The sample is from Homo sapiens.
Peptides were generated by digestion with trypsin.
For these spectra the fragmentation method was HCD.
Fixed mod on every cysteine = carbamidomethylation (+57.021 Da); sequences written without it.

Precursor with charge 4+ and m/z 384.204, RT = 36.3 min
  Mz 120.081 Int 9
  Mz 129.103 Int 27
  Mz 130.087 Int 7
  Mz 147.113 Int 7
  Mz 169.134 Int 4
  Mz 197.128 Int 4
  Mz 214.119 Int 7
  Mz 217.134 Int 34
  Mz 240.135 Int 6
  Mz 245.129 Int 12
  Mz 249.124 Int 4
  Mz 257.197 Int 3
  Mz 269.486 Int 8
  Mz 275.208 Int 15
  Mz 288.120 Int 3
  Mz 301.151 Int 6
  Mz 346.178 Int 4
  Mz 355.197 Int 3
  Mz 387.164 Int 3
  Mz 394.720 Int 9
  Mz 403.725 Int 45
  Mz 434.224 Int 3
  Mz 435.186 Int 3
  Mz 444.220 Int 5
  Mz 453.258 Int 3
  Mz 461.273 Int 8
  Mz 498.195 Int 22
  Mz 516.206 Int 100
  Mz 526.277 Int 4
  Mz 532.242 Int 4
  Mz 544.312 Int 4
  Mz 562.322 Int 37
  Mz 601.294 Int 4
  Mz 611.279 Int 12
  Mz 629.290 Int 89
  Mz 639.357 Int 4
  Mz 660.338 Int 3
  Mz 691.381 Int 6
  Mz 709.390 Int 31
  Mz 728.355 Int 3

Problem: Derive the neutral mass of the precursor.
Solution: It comes to 1532.787 Da, via (m/z − 1.00728) × 4.

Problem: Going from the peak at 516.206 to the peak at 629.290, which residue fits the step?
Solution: The peaks are 113.084 apart, matching leucine or isoleucine (L/I) with residue mass 113.084.

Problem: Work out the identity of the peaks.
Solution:
147.113,y1 +K
275.208,y2 +K
461.273,y4 +GE
562.322,y5 +T
709.390,y6 +F
355.197,y6(2+)
403.725,y7(2+) +P
269.486,y7(3+)
453.258,y8(2+) +V
516.206,b4
629.290,b5 +L
728.355,b6 +V
129.103,y1-18
130.087,y1-17
257.197,y2-18
544.312,y5-18
691.381,y6-18
394.720,y7-18(2+)
498.195,b4-18
611.279,b5-18
601.294,a5
169.134,internal VP-28
197.128,internal VP
217.134,internal PF-28
245.129,internal PF
249.124,internal FT
288.120,internal TGE
346.178,internal PFT
387.164,internal RDD
435.186,internal FTGE
532.242,internal PFTGE
660.338,internal PFTGEK
120.081,immonium F

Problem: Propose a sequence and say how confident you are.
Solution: ERDDLVPFTGEKK [confident]

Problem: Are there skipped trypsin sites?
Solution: 2 missed: after R2 and K12.